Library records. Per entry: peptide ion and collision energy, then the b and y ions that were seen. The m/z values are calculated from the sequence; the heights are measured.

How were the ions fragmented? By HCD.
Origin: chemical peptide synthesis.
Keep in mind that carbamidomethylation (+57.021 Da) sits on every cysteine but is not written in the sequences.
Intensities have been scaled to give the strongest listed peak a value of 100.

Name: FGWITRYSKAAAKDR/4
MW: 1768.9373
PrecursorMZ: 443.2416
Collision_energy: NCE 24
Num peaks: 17
175.119 3 y1
205.097 11 b2
280.661 1 y5²⁺
316.180 3 y6²⁺
380.227 1 y7²⁺
391.176 2 b3
418.241 1 y3
422.902 9 y11³⁺
460.597 26 y12³⁺
489.278 2 y4
505.275 1 y9²⁺
522.623 54 y13³⁺
541.630 100 y14³⁺
560.315 3 y5
631.352 1 y6
633.849 2 y11²⁺
690.391 2 y12²⁺

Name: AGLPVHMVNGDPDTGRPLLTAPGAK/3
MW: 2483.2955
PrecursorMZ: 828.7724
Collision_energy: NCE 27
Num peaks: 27
147.113 8 y1
218.150 5 y2
242.150 5 b3
372.224 34 y4
438.271 4 b5
443.261 3 y5
575.330 9 b6
591.354 27 y12²⁺
697.394 100 y14²⁺
706.370 14 b7
783.418 4 y16²⁺
805.439 8 b8
840.439 16 y17²⁺
867.530 5 y9
889.973 17 y18²⁺
914.462 4 b18²⁺
955.494 24 y19²⁺
1021.528 6 b20²⁺
1024.023 23 y20²⁺
1057.047 17 b21²⁺
1073.557 5 y21²⁺
1091.530 39 b11
1122.084 5 y22²⁺
1134.084 5 b23²⁺
1178.626 5 y23²⁺
1303.610 6 b13
1393.780 4 y14

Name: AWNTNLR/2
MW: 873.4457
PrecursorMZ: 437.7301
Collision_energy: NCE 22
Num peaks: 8
175.119 3 y1
258.124 47 b2
288.203 2 y2
372.167 3 b3
402.212 7 y6²⁺
503.294 16 y4
617.337 100 y5
803.416 2 y6

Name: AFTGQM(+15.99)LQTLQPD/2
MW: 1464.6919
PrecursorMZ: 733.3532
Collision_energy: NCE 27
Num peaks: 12
134.045 3 y1
219.113 1 b2
231.098 100 y2
359.156 3 y3
652.276 2 b6
701.346 1 y6
765.360 3 b7
893.419 5 b8
994.466 6 b9
1089.525 4 y9
1107.550 4 b10
1235.609 7 b11

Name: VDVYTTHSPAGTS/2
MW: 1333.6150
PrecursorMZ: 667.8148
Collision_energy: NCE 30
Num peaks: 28
106.050 13 y1
207.098 46 y2
215.103 100 b2
264.119 9 y3
314.171 63 b3
335.156 2 y4
432.209 35 y5
452.214 2 b8²⁺
477.234 6 b4
511.233 2 y10²⁺
519.241 20 y6
536.259 3 b10²⁺
560.767 3 y11²⁺
564.770 4 b11²⁺
578.282 6 b5
615.293 7 b12²⁺
656.300 14 y7
757.348 18 y8
816.389 12 b7
858.395 58 y9
903.421 36 b8
1000.473 4 b9
1021.458 63 y10
1071.510 36 b10
1120.527 18 y11
1128.532 33 b11
1229.580 3 b12
1235.554 16 y12

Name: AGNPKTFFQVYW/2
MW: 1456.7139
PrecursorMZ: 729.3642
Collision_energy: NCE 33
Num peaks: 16
129.066 5 b2
205.097 94 y1
243.109 21 b3
340.162 5 b4
358.690 1 b7²⁺
368.160 100 y2
432.224 17 b8²⁺
468.257 4 b5
496.253 14 b9²⁺
545.788 3 b10²⁺
569.304 6 b6
716.373 18 b7
863.441 21 b8
991.500 30 b9
1090.568 17 b10
1253.631 2 b11

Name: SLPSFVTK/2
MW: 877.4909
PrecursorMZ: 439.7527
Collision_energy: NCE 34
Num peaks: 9
147.113 17 y1
201.123 23 b2
248.160 28 y2
339.695 61 y6²⁺
347.229 17 y3
494.297 21 y4
532.277 8 b5
581.329 52 y5
678.382 100 y6

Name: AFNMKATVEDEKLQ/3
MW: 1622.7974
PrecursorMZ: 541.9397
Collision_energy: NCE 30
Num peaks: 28
147.076 62 y1
219.113 71 b2
259.153 2 y4²⁺
260.160 41 y2
316.666 5 y5²⁺
333.156 32 b3
381.187 2 y6²⁺
382.692 7 b7²⁺
388.255 41 y3
430.722 4 y7²⁺
432.226 3 b8²⁺
464.196 8 b4
517.298 45 y4
580.812 37 y10²⁺
592.291 6 b5
632.325 79 y5
646.332 29 y11²⁺
663.328 13 b6
703.353 100 y12²⁺
739.371 6 b13²⁺
761.368 71 y6
764.376 49 b7
776.887 13 y13²⁺
860.436 14 y7
863.444 11 b8
961.484 15 y8
1032.521 21 y9
1160.616 5 y10

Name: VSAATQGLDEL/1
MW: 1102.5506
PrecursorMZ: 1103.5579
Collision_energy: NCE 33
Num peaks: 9
187.108 62 b2
258.145 93 b3
329.182 100 b4
430.230 49 b5
558.288 58 b6
615.310 99 b7
674.336 80 y6
728.394 49 b8
775.383 54 y7

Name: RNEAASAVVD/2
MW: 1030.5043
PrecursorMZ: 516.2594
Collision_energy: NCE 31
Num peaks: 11
134.045 3 y1
233.113 41 y2
315.154 2 b6²⁺
332.182 1 y3
350.672 9 b7²⁺
400.206 7 b8²⁺
542.268 3 b5
629.300 8 b6
700.337 63 b7
799.406 100 b8
898.474 2 b9

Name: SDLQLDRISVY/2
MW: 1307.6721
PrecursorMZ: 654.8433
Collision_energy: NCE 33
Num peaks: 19
182.081 54 y1
203.066 24 b2
281.150 25 y2
316.150 26 b3
414.714 8 b7²⁺
444.209 14 b4
471.256 3 b8²⁺
514.772 5 b9²⁺
553.814 1 y9²⁺
557.293 5 b5
637.367 18 y5
752.394 53 y6
828.421 31 b7
865.478 100 y7
941.505 18 b8
993.536 50 y8
1028.537 46 b9
1106.620 8 y9
1127.605 18 b10